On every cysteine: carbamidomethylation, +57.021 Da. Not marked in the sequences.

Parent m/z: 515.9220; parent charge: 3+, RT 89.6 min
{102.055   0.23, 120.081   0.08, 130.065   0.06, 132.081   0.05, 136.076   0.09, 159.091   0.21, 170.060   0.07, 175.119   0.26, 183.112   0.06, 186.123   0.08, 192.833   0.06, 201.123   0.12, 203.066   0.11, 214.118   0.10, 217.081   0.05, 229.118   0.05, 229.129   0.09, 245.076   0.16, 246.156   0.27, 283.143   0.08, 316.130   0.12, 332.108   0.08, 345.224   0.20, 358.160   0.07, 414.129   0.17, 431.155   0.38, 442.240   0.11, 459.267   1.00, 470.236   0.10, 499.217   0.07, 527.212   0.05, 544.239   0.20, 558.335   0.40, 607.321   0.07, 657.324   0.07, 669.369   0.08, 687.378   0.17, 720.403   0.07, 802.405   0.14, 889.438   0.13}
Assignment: WEDILSDEVNVAR
ID confidence: very strong, 99%
Other contenders: n/a
Formula: C67H104N18O24
Monoisotopic mass: 1544.7471 Da
Error: -1.9 ppm
Matched intensity: 83%
Order not shown by the fragments: W1-E2
Peak annotations: 459.267 -> y_4 | 558.335 -> y_5 | 431.155 -> b_3 | 246.156 -> y_2 | 175.119 -> y_1 | 102.055 -> immonium E | 159.091 -> immonium W | 345.224 -> y_3 | 544.239 -> b_4 | 687.378 -> y_6 | 245.076 -> int ED | 802.405 -> y_7 | 889.438 -> y_8 | 201.123 -> int LS | 316.130 -> b_2 | 442.240 -> y_4-NH3 | 203.066 -> int SD | 214.118 -> int VN | 229.129 -> y_2-NH3 | 669.369 -> y_6-H2O | 186.123 -> int VN-CO | 332.108 -> int SDE | 358.160 -> int EDI | 657.324 -> b_5 | 183.112 -> int LS-H2O | 229.118 -> int DI | 217.081 -> int ED-CO

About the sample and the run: Species of origin: Homo sapiens. Sample conditions: extract: depleted plasma, basic reversed-phase peptide fraction; fraction: 5. The protease here was trypsin. Fragmentation used: HCD.